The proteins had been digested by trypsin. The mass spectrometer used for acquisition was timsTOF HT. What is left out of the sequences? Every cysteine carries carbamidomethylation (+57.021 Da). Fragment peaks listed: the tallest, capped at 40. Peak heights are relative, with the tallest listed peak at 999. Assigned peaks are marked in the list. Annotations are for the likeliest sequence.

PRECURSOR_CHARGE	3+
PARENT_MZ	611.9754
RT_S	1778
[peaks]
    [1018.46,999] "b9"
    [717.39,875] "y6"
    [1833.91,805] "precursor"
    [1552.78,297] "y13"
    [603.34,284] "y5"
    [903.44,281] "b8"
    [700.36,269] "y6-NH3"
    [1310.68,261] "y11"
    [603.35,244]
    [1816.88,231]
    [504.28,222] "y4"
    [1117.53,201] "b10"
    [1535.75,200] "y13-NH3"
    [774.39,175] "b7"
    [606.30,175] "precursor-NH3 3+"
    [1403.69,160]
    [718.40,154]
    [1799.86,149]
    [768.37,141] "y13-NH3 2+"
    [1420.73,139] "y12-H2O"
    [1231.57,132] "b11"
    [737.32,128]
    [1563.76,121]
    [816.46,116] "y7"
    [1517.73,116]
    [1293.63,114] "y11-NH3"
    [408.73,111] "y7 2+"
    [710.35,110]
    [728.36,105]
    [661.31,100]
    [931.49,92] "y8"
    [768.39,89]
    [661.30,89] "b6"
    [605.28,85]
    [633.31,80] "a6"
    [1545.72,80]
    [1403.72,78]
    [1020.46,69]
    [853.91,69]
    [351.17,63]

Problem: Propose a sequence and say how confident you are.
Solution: [-17.0265]-QGINQHLEDVNVDNKK [0.99]